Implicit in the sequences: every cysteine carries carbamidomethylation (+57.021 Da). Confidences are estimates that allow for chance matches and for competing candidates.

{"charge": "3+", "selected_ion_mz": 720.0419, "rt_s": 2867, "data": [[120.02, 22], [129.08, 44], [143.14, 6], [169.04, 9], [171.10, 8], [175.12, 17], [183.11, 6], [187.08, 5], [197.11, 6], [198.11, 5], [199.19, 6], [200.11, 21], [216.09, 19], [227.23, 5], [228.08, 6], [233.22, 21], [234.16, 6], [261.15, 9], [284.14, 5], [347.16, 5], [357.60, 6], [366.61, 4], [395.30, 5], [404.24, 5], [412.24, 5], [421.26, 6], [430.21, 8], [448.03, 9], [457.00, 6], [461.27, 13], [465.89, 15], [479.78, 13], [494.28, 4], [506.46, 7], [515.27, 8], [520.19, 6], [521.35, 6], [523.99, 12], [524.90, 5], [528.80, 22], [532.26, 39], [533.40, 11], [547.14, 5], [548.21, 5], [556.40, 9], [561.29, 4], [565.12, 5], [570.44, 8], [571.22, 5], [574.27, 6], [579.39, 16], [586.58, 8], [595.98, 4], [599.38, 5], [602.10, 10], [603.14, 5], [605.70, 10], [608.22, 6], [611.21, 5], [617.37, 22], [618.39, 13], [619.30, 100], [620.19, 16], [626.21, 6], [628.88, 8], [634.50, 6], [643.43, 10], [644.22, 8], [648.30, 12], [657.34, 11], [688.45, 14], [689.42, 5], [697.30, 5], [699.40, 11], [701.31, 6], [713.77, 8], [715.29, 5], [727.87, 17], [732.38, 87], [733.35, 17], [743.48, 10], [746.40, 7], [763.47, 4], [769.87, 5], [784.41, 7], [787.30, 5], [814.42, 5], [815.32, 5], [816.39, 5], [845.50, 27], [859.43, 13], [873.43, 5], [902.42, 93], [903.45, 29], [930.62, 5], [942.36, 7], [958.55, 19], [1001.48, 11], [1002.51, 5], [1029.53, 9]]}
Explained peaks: 175.12: y1; 347.16: y3; 461.27: y4; 532.26: y5; 619.30: y6; 732.38: y7; 845.50: y8; 902.42: y9; 1001.48: y10; 216.09: b2; 412.24: b4; 643.43: b7; 859.43: b9; 430.21: b9++; 958.55: b10; 479.78: b10++; 1029.53: b11; 579.39: b12++; 628.88: b13++; 657.34: b14++; 570.44: b12-H2O++; 648.30: b14-H2O++; 556.40: b6 or y11-H2O++; 533.40: y5 13C; 620.19: y6 13C; 733.35: y7 13C; 903.45: y9 13C; 1002.51: y10 13C
Best hit: SKPVSGSSEVAQVGIISANGDR (confidence 0.99)
Theoretical neutral mass: 2157.1026 Da; Precursor mass error: +0.6 ppm; Intensity explained: 51%; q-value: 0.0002; Measured neutral mass: 2157.104 Da; Order not shown by the fragments: S1-K2, P3-V4, S5-S7, S8-E9, G20-D21

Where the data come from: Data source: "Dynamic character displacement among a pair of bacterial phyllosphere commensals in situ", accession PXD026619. Species listed for the study: Rhizobium sp. Leaf68 and Sphingomonas sp. Leaf257. Digestion of the proteins employed trypsin. MS/MS on Orbitrap Fusion, fragmentation by HCD. Fragments were measured at unit resolution, so match them within 0.5 m/z.